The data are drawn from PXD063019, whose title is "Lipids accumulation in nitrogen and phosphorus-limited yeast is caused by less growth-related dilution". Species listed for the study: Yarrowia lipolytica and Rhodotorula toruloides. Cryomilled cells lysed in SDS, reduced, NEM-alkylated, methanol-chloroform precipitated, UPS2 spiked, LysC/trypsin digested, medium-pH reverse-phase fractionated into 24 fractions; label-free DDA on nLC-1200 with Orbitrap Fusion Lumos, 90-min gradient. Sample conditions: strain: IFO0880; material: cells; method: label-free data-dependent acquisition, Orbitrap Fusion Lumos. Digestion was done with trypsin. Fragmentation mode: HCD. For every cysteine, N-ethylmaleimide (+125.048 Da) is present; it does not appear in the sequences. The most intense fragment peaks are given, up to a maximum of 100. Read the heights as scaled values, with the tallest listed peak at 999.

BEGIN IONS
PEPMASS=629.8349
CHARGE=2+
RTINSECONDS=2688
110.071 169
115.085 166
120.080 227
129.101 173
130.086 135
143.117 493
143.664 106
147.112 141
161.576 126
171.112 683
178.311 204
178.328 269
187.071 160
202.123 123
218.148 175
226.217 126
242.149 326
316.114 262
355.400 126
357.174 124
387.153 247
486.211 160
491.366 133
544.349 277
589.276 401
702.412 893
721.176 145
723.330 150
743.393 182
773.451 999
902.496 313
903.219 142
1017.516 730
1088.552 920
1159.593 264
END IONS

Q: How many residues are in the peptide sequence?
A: The peptide is 14 residues long.

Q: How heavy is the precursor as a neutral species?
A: Take the m/z, subtract 1.00728, multiply what remains by 2, and you get 1257.655 Da.

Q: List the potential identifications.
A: VAADEAASALAAAK
Match confidence: confident

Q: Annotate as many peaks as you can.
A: y1 (147.112) | y2 (218.148) | y6 (544.349) | y8 (702.412) | y9 (773.451) | y10 (902.496) | y11 (1017.516) | y12 (1088.552) | y13 (1159.593) | b2 (171.112) | b3 (242.149) | b4 (357.174) | b5 (486.211) | y1-H2O (129.101) | y1-NH3 (130.086) | a2 (143.117) | internal-AD (187.071) | internal-ADE (316.114)

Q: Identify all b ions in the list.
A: b2, b3, b4 and b5.

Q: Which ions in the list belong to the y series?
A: y1, y2, y6, y8, y9, y10, y11, y12 and y13.

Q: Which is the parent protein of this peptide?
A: RHTO0S10e03158g1_1 (RHTO0S_10e03158g, A0A061B4P0, Rhodotorula toruloides), residues 349 to 362 (not unique: other genes encoding it, 2).